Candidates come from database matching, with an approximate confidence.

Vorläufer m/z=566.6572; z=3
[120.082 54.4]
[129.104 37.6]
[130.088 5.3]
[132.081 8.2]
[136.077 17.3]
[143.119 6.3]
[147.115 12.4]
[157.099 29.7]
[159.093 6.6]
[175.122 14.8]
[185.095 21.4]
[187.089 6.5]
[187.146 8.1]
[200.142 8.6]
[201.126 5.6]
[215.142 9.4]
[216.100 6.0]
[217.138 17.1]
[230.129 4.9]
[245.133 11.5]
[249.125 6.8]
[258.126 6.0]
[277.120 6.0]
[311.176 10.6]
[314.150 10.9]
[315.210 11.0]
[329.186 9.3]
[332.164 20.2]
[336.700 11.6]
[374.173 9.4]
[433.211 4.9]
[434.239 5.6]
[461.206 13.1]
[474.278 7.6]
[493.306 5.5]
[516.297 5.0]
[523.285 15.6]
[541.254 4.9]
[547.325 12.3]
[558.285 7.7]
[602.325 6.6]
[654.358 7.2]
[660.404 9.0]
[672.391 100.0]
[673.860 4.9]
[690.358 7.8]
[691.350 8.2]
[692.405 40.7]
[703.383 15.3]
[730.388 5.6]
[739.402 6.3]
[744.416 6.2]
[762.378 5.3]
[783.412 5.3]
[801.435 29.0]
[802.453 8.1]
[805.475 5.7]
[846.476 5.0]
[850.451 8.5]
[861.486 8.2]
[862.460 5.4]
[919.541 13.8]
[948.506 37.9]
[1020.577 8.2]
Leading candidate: KAHITEKVTSNGSIGR 60%; HLQKFPTEGLSSVVR 10%; none of these 30%
Ions assigned for the first candidate: 175.122 is y1 | 200.142 is b2 | 690.358 is y7

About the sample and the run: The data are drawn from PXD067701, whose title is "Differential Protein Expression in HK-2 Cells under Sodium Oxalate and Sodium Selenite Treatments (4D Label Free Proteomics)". The sample was sourced from Homo sapiens. The sample: strain: HK-2; material: cells. Enzyme: trypsin. MS/MS on Q Exactive, fragmentation by HCD.